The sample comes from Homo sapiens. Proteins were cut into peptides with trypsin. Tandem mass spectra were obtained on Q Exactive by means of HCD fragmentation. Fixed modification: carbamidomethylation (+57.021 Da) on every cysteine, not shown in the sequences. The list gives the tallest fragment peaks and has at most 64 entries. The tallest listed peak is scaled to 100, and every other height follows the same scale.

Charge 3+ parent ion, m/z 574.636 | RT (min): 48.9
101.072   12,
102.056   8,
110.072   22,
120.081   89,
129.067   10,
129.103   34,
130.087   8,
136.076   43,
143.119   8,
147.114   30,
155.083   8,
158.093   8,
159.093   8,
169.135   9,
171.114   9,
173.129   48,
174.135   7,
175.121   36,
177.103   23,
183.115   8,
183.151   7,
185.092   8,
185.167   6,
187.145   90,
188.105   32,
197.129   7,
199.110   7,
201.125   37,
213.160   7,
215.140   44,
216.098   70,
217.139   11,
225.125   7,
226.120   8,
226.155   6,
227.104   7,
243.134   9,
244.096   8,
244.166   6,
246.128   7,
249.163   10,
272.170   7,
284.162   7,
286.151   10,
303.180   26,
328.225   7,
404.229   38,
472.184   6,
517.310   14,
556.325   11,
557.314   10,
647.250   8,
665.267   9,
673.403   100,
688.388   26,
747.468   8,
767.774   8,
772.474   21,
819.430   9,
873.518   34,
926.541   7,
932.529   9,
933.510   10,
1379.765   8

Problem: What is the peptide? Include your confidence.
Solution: NTTSTCIATVVGLTGAR
ID confidence: confident

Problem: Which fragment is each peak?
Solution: 158.093 [y1-NH3], 175.121 [y1], 188.105 [a2], 216.098 [b2], 286.151 [y3-NH3], 303.180 [y3], 404.229 [y4], 517.310 [y5], 556.325 [y6-H2O], 557.314 [y6-NH3], 647.250 [b6-H2O], 665.267 [b6], 673.403 [y7], 772.474 [y8], 873.518 [y9], 926.541 [y10-H2O]